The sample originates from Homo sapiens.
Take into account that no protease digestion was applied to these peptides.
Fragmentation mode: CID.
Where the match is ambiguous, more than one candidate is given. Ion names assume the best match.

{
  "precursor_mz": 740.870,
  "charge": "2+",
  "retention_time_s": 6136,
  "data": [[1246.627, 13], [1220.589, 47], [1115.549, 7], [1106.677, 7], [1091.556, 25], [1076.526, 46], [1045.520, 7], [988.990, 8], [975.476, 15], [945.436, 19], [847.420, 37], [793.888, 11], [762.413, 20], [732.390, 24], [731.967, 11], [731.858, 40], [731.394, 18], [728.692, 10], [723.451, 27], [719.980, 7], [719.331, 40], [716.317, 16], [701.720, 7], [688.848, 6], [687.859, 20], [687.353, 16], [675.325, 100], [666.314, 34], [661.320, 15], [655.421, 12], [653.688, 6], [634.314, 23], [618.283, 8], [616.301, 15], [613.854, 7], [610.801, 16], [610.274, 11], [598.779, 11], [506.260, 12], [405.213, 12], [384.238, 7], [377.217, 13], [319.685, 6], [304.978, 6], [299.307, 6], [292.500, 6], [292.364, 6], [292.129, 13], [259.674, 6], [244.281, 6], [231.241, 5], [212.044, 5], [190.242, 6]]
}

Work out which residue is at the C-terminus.
L/I = leucine or isoleucine.

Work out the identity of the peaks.
675.325 [b12 2+] | 1220.589 [b11] | 1076.526 [y9] | 731.858 [prec-H2O 2+] | 719.331 [y6] | 847.420 [y7] | 666.314 [b12-H2O 2+] | 1091.556 [b10] | 634.314 [b6] | 762.413 [b7] | 610.801 [b11 2+] | 975.476 [y8] | 616.301 [b6-H2O] | 377.217 [a4] | 1246.627 [y11] | 292.129 [b3] | 506.260 [b5] | 405.213 [b4]

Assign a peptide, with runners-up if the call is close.
AYGLTQKPTMEEI - 99%

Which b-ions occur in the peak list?
b3, b4, b5, b6, b7, b10, b11 and b12.

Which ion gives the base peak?
At m/z 675.325: b12 2+, corresponding to the first 12 residues (AYGLTQKPTMEE), charge 2+.